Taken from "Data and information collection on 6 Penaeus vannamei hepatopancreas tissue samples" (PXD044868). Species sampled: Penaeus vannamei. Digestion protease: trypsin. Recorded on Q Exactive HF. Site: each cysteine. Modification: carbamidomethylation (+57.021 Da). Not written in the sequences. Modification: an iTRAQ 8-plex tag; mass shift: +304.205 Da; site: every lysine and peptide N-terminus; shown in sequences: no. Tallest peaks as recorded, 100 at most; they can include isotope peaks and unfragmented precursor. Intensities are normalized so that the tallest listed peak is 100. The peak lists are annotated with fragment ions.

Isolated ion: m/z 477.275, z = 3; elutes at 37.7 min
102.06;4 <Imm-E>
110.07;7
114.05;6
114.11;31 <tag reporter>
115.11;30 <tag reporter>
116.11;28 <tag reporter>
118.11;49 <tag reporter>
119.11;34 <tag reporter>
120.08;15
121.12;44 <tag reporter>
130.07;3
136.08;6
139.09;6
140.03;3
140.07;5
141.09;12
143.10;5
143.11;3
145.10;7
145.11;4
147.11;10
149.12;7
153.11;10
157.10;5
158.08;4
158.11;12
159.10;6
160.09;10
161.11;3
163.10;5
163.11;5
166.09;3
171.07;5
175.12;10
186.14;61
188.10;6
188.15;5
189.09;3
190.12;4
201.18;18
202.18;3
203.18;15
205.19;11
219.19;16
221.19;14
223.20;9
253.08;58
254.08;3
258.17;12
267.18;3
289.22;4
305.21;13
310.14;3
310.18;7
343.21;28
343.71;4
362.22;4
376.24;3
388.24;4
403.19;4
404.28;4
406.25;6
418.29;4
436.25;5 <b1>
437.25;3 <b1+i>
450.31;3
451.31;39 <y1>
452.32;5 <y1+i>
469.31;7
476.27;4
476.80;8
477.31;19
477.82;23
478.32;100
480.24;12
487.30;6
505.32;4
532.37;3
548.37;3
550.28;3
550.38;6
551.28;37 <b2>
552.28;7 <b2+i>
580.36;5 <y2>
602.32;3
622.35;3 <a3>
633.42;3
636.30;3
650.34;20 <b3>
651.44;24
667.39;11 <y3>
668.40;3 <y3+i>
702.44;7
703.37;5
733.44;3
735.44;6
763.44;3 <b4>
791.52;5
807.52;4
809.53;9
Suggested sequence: MDVLSEK, probability 0.98
PTMs: only the fixed ones; Molecular formula: C48[13C]14H108N14[15N]2O19S; Calculated mass: 1428.8108 Da; Backbone bonds with an ion: 6 of 6; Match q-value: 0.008; Protein match: Myosin Va (C7M84_021216, A0A3R7PFB5); Protein's organism: Penaeus vannamei; Precursor neutral mass: 1428.803 Da; Residues the ladder does not order: none